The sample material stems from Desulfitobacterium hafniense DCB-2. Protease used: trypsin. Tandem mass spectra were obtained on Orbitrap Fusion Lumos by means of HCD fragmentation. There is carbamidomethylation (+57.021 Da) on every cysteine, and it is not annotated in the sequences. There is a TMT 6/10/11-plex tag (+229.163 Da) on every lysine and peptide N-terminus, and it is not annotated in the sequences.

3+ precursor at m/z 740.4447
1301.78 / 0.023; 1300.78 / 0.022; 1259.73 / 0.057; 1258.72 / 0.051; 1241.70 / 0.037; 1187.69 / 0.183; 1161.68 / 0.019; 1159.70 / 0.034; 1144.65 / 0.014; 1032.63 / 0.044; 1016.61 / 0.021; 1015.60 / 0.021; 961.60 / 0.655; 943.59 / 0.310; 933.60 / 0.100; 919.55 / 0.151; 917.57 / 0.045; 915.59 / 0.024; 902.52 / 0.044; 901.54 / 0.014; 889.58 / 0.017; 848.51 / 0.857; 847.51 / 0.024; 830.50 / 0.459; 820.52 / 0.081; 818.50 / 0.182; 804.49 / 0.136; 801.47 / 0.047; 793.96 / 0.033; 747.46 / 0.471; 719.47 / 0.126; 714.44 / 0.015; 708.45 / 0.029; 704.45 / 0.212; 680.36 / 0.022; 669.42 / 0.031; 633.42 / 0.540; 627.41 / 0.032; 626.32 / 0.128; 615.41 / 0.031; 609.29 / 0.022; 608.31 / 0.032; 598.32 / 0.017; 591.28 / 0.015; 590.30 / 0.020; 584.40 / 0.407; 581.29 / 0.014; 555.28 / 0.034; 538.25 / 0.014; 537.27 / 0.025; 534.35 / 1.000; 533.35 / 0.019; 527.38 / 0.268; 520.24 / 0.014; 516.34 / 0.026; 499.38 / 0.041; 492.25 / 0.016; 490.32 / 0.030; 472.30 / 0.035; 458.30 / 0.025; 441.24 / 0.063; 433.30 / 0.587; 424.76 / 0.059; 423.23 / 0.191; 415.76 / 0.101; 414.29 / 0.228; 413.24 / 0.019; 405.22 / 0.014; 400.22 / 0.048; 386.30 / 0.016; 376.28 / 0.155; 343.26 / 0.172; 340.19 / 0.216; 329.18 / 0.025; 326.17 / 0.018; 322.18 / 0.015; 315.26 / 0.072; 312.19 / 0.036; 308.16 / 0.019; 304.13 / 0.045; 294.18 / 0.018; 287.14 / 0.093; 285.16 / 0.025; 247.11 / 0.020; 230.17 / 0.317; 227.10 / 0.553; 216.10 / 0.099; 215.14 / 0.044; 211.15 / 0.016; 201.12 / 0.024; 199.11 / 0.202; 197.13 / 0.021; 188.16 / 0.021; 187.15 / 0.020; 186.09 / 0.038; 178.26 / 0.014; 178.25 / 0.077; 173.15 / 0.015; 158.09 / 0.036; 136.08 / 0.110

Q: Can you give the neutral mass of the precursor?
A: Multiplying (m/z − 1.00728) by 3 gives a neutral mass of 2218.312 Da.

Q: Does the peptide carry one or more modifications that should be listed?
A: Nope.

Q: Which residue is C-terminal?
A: It is lysine (K).

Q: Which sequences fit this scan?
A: IALGYTLPELTNAVTGK (99%)

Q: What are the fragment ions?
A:
  376.28 y1+
  433.30 y2+
  534.35 y3+
  633.42 y4+
  704.45 y5+
  818.50 y6+
  919.55 y7+
  1032.63 y8+
  1161.68 y9+
  1258.72 y10+
  343.26 b1+
  414.29 b2+
  527.38 b3+
  584.40 b4+
  747.46 b5+
  848.51 b6+
  961.60 b7+
  1187.69 b9+
  1300.78 b10+
  516.34 y3-H2O+
  615.41 y4-H2O+
  801.47 y6-NH3+
  901.54 y7-H2O+
  902.52 y7-NH3+
  1015.60 y8-NH3+
  1144.65 y9-NH3+
  1241.70 y10-NH3+
  830.50 b6-H2O+
  943.59 b7-H2O+
  315.26 a1+
  386.30 a2+
  499.38 a3+
  719.47 a5+
  820.52 a6+
  933.60 a7+
  1159.70 a9+
  158.09 NA-CO internal
  186.09 NA internal
  187.15 TL-CO internal
  197.13 TL-H2O internal
  199.11 PE-CO internal
  201.12 VT internal
  211.15 LP internal
  215.14 TL internal
  216.10 TN internal
  227.10 PE internal
  285.16 NAV internal
  287.14 TNA internal
  294.18 TLP-H2O internal
  312.19 TLP internal
  322.18 LPE-H2O internal
  329.18 LTN internal
  340.19 LPE internal
  400.22 LTNA internal
  405.22 ALGY internal
  441.24 TLPE internal
  555.28 PELTN internal
  626.32 PELTNA internal
  136.08 imm. Y
  230.17 whole tag
  1016.61 y8-NH3+ isotope
  1259.73 y10+ isotope
  1301.78 b10+ isotope

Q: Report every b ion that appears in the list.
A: b1, b2, b3, b4, b5, b6, b7, b9 and b10.

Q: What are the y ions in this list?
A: y1, y2, y3, y4, y5, y6, y7, y8, y9 and y10.

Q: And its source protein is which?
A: Carbamoyl phosphate synthase large chain (carB, B8FT10), residues 331 to 347.

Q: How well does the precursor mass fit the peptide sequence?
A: Error +6.5 ppm vs. calculated m/z 740.4399.